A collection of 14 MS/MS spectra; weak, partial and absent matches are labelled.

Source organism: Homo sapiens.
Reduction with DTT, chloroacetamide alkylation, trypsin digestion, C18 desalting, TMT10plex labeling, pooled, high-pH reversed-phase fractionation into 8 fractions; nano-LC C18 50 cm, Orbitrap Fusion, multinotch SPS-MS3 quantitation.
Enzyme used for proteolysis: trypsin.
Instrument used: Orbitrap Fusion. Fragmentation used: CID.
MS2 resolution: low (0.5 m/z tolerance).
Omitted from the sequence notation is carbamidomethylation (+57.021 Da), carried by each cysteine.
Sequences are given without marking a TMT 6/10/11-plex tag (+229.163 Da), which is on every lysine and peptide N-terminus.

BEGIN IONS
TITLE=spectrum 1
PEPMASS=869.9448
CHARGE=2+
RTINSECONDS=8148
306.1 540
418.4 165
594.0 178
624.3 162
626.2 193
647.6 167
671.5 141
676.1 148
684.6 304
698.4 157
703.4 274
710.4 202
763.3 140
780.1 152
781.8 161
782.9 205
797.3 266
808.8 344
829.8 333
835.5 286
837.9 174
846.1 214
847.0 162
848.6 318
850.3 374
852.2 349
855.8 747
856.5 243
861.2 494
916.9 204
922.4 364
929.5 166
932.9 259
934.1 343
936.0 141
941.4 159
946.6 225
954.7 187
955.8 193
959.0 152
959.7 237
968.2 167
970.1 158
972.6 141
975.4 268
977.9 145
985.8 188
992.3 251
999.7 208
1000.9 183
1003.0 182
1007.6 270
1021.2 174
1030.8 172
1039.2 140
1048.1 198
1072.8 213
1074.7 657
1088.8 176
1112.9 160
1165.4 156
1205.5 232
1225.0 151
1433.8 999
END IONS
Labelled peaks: 306.1 y(2) +MR; 922.4 y(8); 703.4 b(4); 975.4 b(7) +NGT; 1074.7 b(8) +V; 1205.5 b(9) +M; 1433.8 b(11) +LD; 856.5 b(6)-H2O; 861.2 precursor-H2O 2+
Hits:
1. SCILNGTVMLDMR	0.30

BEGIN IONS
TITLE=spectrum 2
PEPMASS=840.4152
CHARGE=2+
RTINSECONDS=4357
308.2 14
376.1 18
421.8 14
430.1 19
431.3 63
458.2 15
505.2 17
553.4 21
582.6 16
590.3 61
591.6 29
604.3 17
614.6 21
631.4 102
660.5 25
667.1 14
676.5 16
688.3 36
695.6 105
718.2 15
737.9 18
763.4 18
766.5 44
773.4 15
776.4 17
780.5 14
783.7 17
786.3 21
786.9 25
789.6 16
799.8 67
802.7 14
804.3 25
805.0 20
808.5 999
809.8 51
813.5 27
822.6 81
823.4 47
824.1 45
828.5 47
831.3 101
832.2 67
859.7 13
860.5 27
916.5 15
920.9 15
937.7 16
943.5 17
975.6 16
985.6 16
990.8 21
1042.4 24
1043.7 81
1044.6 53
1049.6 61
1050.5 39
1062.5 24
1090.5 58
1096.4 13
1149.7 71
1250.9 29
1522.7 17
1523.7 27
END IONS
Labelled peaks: nothing assigned
Hits: none found

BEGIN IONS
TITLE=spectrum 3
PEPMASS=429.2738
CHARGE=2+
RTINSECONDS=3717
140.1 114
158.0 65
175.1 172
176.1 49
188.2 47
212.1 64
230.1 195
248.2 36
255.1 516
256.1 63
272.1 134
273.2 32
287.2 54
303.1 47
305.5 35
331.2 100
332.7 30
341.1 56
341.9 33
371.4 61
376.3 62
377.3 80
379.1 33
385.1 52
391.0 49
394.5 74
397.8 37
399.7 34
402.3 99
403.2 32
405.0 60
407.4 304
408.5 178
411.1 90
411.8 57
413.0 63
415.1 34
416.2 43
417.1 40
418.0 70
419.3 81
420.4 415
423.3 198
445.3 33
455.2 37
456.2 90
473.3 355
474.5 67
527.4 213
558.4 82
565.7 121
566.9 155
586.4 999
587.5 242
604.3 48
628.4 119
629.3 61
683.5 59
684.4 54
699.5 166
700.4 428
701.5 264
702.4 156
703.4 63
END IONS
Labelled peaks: nothing assigned
Hits: no reliable match

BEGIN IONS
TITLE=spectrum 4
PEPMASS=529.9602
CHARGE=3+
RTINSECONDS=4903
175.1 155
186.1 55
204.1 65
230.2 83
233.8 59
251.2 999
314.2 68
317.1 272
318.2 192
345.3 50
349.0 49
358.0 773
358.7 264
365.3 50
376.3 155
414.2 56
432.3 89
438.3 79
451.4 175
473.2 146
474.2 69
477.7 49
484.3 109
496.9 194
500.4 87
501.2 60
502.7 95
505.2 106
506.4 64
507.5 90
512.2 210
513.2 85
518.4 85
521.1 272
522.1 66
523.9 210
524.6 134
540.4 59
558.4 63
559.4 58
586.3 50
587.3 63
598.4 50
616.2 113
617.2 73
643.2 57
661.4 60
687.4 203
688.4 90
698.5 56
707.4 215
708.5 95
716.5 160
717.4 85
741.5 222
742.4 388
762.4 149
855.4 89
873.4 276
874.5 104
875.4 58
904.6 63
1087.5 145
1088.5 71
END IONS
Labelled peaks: nothing assigned
Hits: unassigned

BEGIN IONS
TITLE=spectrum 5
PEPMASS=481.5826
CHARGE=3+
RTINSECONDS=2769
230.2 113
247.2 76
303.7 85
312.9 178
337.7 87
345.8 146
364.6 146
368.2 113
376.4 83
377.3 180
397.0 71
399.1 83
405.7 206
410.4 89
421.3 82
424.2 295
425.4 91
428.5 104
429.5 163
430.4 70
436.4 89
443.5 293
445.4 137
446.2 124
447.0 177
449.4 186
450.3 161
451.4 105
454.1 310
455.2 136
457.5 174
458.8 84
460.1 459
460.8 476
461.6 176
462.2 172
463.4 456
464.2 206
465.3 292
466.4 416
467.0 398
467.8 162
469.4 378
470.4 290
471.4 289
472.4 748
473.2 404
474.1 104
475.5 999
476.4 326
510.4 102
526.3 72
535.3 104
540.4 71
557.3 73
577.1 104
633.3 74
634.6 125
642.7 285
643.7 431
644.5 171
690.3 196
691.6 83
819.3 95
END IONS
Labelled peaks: nothing assigned
Hits: no reliable match

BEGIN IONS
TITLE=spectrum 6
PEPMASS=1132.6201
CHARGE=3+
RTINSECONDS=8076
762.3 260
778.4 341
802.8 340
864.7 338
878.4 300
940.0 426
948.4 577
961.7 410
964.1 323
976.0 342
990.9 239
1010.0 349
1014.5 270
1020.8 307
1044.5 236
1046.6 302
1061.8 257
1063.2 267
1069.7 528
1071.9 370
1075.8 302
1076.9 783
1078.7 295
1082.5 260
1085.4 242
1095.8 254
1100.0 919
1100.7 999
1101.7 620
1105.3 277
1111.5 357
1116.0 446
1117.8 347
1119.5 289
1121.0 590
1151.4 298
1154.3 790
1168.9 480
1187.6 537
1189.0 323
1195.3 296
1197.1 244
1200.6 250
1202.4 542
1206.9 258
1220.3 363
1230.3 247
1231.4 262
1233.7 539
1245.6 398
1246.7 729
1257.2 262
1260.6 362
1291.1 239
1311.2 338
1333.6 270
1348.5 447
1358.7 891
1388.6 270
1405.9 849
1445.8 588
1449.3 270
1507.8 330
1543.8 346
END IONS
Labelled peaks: 1061.8 y(7); 1245.6 y(9) +PS; 976.0 y(13) 2+; 1046.6 y(15) 2+ +AA; 1260.6 y(19) 2+; 778.4 b(6); 1543.8 b(14); 1233.7 b(20) 2+; 1044.5 y(7)-NH3
Hits:
1. DFGSAAVSLQVAAPYSKPSMTLEPNK	0.45

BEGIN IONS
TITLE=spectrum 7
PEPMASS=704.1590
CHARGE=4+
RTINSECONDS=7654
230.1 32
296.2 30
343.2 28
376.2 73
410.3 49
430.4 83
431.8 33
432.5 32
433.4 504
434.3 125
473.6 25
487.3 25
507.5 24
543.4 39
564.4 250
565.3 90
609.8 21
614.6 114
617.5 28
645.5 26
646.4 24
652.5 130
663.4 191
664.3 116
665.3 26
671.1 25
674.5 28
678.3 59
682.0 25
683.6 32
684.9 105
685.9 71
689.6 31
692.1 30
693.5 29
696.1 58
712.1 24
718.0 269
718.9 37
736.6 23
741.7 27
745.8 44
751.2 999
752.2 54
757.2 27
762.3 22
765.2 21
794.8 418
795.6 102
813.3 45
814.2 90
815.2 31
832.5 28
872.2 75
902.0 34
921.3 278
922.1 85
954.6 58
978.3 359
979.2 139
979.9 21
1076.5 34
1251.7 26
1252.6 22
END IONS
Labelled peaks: nothing assigned
Hits: unidentified

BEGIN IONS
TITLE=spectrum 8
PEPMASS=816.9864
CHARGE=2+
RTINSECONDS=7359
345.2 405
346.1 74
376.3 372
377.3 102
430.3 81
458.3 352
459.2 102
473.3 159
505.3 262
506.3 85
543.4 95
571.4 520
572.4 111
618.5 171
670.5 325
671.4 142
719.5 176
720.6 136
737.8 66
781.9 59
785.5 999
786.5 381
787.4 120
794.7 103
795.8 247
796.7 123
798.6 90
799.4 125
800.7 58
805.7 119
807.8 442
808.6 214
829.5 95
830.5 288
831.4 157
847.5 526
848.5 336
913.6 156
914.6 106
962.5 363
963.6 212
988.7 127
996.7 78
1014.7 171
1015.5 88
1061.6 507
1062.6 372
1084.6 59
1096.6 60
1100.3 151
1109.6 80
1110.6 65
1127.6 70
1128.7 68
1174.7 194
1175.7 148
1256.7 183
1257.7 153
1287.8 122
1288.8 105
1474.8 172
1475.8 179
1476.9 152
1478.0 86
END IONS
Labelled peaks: nothing assigned
Hits: none found

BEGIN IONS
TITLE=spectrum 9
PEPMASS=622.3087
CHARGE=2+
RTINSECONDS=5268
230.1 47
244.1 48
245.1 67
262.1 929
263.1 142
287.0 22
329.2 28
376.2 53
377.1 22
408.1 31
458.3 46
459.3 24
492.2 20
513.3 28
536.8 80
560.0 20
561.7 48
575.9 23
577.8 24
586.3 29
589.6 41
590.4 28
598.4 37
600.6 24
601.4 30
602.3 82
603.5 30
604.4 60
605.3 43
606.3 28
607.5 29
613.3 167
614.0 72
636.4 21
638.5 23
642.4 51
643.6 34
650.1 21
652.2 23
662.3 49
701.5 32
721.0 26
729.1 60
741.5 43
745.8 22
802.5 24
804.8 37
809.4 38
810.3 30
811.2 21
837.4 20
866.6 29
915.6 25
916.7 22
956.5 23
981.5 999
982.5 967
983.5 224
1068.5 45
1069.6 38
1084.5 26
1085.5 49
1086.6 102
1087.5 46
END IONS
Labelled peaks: nothing assigned
Hits: no peptide assigned

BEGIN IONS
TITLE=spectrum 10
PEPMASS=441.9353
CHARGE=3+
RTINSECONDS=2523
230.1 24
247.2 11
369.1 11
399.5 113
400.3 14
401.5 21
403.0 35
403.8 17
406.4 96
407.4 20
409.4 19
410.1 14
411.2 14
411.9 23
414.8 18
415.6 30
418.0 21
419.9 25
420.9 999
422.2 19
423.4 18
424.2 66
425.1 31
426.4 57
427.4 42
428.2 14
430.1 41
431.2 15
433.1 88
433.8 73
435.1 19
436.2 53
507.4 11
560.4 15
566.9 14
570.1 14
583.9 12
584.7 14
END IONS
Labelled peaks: nothing assigned
Hits: no peptide assigned

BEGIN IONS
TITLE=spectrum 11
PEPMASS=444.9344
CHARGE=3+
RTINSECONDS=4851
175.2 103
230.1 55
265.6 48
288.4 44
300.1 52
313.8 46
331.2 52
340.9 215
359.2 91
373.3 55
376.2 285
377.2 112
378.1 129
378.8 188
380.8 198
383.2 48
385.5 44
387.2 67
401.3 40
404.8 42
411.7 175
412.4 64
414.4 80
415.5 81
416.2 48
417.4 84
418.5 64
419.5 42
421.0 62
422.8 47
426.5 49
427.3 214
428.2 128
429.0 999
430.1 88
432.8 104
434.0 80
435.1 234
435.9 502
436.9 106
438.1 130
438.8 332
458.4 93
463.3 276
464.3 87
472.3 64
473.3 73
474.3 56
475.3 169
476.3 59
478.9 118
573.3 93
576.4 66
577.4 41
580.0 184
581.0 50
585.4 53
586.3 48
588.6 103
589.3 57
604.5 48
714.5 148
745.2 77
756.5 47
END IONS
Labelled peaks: nothing assigned
Hits: unidentified

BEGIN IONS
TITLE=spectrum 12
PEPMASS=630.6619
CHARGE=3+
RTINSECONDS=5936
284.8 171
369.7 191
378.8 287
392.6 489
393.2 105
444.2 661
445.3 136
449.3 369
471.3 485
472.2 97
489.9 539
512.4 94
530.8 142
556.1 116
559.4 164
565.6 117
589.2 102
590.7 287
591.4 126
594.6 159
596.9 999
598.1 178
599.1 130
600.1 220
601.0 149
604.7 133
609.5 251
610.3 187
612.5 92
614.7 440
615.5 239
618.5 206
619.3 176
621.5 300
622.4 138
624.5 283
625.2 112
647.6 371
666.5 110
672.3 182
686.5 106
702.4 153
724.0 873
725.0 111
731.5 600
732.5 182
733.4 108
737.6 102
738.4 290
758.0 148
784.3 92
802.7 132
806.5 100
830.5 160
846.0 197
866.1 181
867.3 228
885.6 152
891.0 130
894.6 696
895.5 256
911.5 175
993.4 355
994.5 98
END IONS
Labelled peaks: 444.2 y(4); 559.4 y(5) +D; 672.3 y(6) +L; 830.5 y(8) +SA; 993.4 y(9) +Y; 784.3 b(5); 392.6 b(5) 2+; 449.3 b(6) 2+ +I; 530.8 b(7) 2+ +Y; 666.5 b(10) 2+ +SAL; 724.0 b(11) 2+ +D; 445.3 y(4) iso1; 994.5 y(9) iso1
Hits:
1. VSCAHIYSALDPTAR	0.80

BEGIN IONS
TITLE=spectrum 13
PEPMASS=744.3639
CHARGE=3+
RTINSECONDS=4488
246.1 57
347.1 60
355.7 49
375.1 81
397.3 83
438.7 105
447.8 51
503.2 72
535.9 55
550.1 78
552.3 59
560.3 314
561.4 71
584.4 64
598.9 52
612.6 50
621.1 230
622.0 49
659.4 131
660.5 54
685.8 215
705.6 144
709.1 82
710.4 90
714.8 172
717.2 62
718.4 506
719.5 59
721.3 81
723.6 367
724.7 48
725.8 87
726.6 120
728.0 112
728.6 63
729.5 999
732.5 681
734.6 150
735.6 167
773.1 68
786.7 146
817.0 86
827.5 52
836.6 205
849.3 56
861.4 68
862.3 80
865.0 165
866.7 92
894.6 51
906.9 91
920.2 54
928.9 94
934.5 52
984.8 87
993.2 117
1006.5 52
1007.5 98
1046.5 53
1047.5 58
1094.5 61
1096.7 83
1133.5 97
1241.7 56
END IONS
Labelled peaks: nothing assigned
Hits: none found

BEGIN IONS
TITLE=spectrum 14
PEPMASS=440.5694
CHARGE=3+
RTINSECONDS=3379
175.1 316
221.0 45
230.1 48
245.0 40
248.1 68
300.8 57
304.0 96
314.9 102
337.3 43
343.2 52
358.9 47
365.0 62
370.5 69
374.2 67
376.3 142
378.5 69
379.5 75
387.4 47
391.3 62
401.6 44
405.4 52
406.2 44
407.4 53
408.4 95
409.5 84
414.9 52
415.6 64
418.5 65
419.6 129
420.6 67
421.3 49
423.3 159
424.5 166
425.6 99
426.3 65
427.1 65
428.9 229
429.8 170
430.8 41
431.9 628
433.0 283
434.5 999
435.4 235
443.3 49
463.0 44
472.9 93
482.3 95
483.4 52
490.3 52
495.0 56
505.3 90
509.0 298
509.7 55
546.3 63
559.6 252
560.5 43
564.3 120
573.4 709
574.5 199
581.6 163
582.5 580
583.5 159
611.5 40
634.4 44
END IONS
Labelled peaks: 175.1 y(1) +R; 304.0 y(2) +E; 564.3 y(4) +EM; 343.2 b(1) +L; 314.9 b(3) 2+ +RE; 509.0 b(6) 2+ +QEM; 573.4 b(7) 2+ +E; 482.3 b(2)-NH3
Hits:
1. LREQEMER	0.75